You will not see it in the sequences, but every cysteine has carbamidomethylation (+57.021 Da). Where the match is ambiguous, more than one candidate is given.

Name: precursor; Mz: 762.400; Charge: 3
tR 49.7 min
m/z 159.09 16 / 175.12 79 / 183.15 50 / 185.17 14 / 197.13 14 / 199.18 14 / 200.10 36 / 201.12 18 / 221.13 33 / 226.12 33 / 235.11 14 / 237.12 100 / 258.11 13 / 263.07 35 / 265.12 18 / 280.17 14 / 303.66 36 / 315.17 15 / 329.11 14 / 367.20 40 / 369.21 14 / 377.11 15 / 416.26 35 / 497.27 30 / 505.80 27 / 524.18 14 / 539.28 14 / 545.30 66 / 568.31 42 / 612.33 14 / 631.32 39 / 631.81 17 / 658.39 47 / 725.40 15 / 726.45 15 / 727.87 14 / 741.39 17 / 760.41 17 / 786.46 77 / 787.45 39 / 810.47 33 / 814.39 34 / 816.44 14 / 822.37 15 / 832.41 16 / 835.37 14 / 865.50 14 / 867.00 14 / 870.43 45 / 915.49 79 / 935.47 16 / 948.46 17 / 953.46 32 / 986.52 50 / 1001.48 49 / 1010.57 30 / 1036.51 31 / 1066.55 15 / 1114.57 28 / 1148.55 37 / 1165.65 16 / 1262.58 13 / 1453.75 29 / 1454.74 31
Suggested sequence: TYPSLAQAPIEQAEQLEQLR, probability 90%
Modifications: none | Chemical formula: C100H161N27O34 | Monoisotopic mass: 2284.1699 Da | Bonds covered: 9 of 19 | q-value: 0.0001
Matched peaks: y1 at 175.12 | a2 at 237.12 | b2 at 265.12 | PSLA internal at 369.21 | y3 at 416.26 | PSLAQ internal at 497.27 | PIEQA internal at 539.28 | y4 at 545.30 | PSLAQA internal at 568.31 | y5 at 658.39 | b8-H2O at 814.39 | b8 at 832.41 | y7 at 915.49 | y8 at 986.52 | y9 at 1114.57 | y12 at 1453.75

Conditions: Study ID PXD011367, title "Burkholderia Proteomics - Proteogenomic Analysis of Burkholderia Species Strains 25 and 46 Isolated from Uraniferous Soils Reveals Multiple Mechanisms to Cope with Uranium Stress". Sampled organism(s): Burkholderia sp. H5.7(2011). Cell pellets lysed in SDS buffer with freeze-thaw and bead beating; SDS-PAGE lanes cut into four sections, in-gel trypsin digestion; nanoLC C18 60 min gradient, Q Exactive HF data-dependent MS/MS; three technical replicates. Experimental condition: strain: SRS-46; genome: SAMN08567954; material: cells; treatment: untreated (no uranium); dose: 0 µM uranium; time: 1 day; medium: 4 M medium with 0.04% yeast extract. Proteins were cut into peptides with trypsin.